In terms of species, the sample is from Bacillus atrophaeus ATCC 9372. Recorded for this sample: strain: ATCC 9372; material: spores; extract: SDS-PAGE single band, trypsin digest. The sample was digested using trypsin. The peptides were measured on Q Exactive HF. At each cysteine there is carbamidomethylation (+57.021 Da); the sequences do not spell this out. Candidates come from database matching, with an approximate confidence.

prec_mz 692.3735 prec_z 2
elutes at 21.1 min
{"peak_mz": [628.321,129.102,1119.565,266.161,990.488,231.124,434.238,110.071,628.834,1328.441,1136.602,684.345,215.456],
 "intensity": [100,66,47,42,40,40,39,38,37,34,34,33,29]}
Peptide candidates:
1) KHKDQIAEWTK, high, 99%
Mods: none
Chemical formula: C62H98N18O18
Precursor error: +1.3 ppm
Share of listed intensity explained: 64%
Cleavages seen: 4 of 10
Source protein: Glycine betaine ABC transporter glycine betaine-binding lipoprotein (BATR1942_20145, A0ABM5M467)
Precursor neutral mass: 1382.732 Da
Residues the ladder does not order: D4-E8, W9-K11
Identified fragments: {"434.238": "y3+", "990.488": "y8+", "628.321": "y10++", "266.161": "b2+", "129.102": "y1-H2O+", "1119.565": "b9-NH3+", "110.071": "Imm-H"}